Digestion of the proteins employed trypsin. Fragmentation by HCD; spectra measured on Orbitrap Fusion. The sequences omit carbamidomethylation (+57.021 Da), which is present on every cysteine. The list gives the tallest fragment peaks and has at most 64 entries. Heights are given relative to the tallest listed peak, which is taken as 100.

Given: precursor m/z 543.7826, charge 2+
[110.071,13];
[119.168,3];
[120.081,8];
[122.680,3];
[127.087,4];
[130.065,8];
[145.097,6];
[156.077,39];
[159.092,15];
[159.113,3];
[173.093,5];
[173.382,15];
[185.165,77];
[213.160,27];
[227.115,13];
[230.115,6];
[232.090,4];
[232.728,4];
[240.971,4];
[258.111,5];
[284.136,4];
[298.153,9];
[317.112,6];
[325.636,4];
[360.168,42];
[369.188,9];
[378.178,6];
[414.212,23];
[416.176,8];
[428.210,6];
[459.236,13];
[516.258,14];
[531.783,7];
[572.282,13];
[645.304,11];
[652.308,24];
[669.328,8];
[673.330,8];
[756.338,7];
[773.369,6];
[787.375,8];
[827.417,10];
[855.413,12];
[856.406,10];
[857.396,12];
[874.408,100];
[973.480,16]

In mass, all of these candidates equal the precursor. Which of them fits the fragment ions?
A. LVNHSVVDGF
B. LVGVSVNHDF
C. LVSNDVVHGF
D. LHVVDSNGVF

C, which is LVSNDVVHGF.

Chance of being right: 99%
Identified fragments: 874.41 (y8) | 185.17 (a2) | 360.17 (y3) | 213.16 (b2) | 973.48 (y9) | 459.24 (y4) | 110.07 (imm H) | 120.08 (imm F) | 416.18 (int VSND) | 673.33 (y6) | 787.38 (y7) | 317.11 (int SND)